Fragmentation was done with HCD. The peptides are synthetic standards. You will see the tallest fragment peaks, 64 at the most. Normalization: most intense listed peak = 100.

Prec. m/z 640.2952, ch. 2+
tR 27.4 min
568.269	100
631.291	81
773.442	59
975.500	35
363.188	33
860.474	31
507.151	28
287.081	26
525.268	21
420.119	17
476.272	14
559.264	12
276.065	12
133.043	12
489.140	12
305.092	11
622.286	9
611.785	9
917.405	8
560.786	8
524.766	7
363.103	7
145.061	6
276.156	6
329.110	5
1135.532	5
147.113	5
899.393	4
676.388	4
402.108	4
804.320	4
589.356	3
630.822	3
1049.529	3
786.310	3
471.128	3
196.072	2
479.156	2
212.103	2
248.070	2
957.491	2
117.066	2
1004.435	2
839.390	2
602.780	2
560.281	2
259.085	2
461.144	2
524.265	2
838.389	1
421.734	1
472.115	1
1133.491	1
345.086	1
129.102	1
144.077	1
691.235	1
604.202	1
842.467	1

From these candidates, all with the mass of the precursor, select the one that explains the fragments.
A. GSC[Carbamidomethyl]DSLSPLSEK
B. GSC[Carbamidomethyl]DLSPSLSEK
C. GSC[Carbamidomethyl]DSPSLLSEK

Selected: C, GSC[Carbamidomethyl]DSPSLLSEK.

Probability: 0.99
Ions assigned: {"117.066": "a(2)", "129.102": "y(1)-H2O", "133.043": "Imm-C(cam)", "145.061": "b(2)", "147.113": "y(1)", "248.070": "int. SC[Carbamidomethyl]", "276.065": "int. C[Carbamidomethyl]D", "276.156": "y(2)", "287.081": "b(3)-H2O", "305.092": "b(3)", "363.188": "y(3)", "402.108": "b(4)-H2O", "420.119": "b(4)", "421.734": "y(8)-H2O^2+", "476.272": "y(4)", "479.156": "a(5)", "489.140": "b(5)-H2O", "507.151": "b(5)", "559.264": "y(10)-H2O^2+", "568.269": "y(10)^2+", "589.356": "y(5)", "602.780": "y(11)-H2O^2+", "604.202": "b(6)", "611.785": "y(11)^2+", "631.291": "precursor-H2O^2+", "676.388": "y(6)", "691.235": "b(7)", "773.442": "y(7)", "786.310": "b(8)-H2O", "804.320": "b(8)", "842.467": "y(8)-H2O", "860.474": "y(8)", "899.393": "b(9)-H2O", "917.405": "b(9)", "957.491": "y(9)-H2O", "975.500": "y(9)", "1004.435": "b(10)", "1135.532": "y(10)"}